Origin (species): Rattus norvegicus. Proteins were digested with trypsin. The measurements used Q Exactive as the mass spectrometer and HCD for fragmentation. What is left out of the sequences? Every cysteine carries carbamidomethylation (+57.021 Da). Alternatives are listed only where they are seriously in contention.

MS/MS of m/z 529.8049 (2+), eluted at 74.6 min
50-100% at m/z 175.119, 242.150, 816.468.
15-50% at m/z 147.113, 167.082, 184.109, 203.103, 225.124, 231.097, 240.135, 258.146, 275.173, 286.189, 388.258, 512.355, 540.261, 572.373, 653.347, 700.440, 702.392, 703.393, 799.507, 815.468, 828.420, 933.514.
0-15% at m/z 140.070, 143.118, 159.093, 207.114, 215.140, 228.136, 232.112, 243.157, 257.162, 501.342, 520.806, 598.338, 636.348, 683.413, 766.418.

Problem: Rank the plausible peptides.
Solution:
1. QMVQAILQK - 99%

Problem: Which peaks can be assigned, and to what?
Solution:
| m/z | ion |
|---|---|
| 147.11 | y1 |
| 232.11 | a2 |
| 257.16 | y2-H2O |
| 258.15 | y2-NH3 |
| 275.17 | y2 |
| 388.26 | y3 |
| 501.34 | y4 |
| 520.81 | precursor-H2O^2+ |
| 540.26 | b5-H2O |
| 572.37 | y5 |
| 653.35 | b6-H2O |
| 683.41 | y6-NH3 |
| 700.44 | y6 |
| 766.42 | b7-H2O |
| 799.51 | y7 |

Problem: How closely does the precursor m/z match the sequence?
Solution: The error is -0.1 ppm, given a calculated m/z of 529.8050.

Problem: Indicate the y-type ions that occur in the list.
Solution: y1, y2, y3, y4, y5, y6 and y7.